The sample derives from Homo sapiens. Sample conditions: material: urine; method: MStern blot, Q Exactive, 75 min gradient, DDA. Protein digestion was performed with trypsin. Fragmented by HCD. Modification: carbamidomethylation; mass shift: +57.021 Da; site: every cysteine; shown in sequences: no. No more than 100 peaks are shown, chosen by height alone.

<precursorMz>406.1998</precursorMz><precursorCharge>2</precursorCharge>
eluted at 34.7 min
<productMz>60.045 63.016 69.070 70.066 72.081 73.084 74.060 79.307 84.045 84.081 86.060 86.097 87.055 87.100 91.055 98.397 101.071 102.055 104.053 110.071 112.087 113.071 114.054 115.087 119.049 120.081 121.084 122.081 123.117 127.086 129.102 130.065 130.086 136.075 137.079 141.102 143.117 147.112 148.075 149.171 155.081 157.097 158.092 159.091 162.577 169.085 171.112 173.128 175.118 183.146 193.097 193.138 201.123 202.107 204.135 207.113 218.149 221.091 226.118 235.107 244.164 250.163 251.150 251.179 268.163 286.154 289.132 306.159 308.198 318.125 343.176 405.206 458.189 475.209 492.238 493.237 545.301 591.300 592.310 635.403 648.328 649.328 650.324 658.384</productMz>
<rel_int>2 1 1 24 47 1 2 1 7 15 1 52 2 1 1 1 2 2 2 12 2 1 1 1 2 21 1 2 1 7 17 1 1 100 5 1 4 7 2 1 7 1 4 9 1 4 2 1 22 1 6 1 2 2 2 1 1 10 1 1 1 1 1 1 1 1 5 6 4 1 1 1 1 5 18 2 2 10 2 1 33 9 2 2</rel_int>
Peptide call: YGVWMR
Reliability: secure, 98%
Modified residues: none; Monoisotopic mass: 810.3847 Da; Intensity explained: 58%; Bonds covered: 5 of 5; Organism: Homo sapiens; Precursor neutral mass: 810.385 Da; Residues the ladder does not order: none
Assignments: 72.081 immonium V, 73.084 immonium V iso1, 104.053 immonium M, 112.087 immonium R-NH3, 129.102 internal GV-CO, 136.075 immonium Y, 137.079 immonium Y iso1, 157.097 internal GV, 158.092 y1-NH3+, 159.091 immonium W, 175.118 y1+, 193.097 a2+, 221.091 b2+, 286.154 internal VW, 289.132 y2-NH3+, 306.159 y2+, 318.125 internal WM, 343.176 internal GVW, 475.209 y3-NH3+, 492.238 y3+, 493.237 y3+ iso1, 591.300 y4+, 648.328 y5+, 649.328 y5+ iso1